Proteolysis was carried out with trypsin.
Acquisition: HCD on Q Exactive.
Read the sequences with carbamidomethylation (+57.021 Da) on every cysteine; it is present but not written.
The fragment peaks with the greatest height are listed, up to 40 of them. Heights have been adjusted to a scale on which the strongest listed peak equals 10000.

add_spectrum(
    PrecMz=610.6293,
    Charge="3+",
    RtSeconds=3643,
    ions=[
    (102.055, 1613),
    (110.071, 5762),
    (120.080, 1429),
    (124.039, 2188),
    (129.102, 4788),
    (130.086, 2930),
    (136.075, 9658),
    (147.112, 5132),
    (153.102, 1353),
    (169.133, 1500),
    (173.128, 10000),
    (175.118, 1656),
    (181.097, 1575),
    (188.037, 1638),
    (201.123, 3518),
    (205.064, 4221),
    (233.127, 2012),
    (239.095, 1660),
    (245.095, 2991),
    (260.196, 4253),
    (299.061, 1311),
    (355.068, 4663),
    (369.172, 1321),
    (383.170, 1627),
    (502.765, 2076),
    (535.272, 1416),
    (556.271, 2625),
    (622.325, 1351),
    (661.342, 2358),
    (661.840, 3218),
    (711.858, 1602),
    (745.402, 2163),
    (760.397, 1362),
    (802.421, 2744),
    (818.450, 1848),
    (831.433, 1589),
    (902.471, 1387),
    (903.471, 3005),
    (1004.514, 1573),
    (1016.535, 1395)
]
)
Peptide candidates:
* YPM[Oxidation]TPQGHAALEEELK (90%)
Monoisotopic mass: 1828.8666 Da; Matched intensity: 46%; Bonds covered: 8 of 15; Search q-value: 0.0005; Order taken from the database: P2-M3, P5-H8, L11-E14
Fragment ions:
y1	147.112
y2	260.196
y6	760.397
y7	831.433
y8	902.471
y12++	661.342
y13++	711.858
y15+++	556.271
y1-H2O	129.102
y1-NH3	130.086
a2	233.127
Imm-E	102.055
Imm-H	110.071
Imm-Y	136.075
y12++ isotope	661.840